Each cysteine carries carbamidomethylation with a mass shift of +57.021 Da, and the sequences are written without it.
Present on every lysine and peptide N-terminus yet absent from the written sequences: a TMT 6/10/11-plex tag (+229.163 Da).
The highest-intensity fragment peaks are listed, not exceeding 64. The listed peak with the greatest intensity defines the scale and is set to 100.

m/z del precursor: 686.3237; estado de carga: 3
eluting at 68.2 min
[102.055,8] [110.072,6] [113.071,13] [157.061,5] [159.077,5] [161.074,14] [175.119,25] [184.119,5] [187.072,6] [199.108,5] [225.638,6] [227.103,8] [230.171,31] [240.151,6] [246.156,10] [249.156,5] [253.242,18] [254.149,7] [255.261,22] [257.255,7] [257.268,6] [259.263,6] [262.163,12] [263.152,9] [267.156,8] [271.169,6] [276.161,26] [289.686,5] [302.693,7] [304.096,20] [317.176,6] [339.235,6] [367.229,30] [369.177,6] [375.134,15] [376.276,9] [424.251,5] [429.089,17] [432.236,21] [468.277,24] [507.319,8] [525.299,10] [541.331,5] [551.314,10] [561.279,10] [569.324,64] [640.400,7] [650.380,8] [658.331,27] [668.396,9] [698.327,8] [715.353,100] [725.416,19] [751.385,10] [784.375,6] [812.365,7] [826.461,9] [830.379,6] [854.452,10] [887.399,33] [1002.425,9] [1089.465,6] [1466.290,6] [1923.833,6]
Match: HTTVGENSDGN[Deamidated]GPEWAR (99%)
Modified residues: deamidation on N11
Molecular formula: C83[13C]4H130N25[15N]O32
Precursor error: +2.1 ppm
Matched intensity: 67%
Bond coverage: 16 of 16
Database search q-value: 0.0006
Residues whose order the peaks leave open: none
Annotated peaks: immonium E 102.055 | immonium H 110.072 | int. GE-CO 159.077 | y1 175.119 | b1++ 184.119 | int. GE 187.072 | int. PE-CO 199.108 | b2-H2O++ 225.638 | int. PE 227.103 | cleaved tag 230.171 | y2 246.156 | b3-H2O++ 276.161 | a1 339.235 | b1 367.229 | y3 432.236 | b2 468.277 | a3 541.331 | b3-H2O 551.314 | y4 561.279 | b3 569.324 | a4 640.400 | b4-H2O 650.380 | y5 658.331 | b4 668.396 | y6-NH3 698.327 | y6 715.353 | b5 725.416 | y7-H2O 812.365 | a6 826.461 | y7 830.379 | b6 854.452 | y8 887.399 | y9 1002.425 | y10 1089.465

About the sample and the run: The sample under study is from Cyprinodon variegatus. Sample details: run type: fraction series; material: liver; sex: male; TMT mix: 5 ethinyl estradiol 100 ng/L pools and 5 solvent control (DMSO) pools; time: 7 days exposure. Peptides were generated by digestion with trypsin. Tandem mass spectra were obtained on LTQ Orbitrap Elite.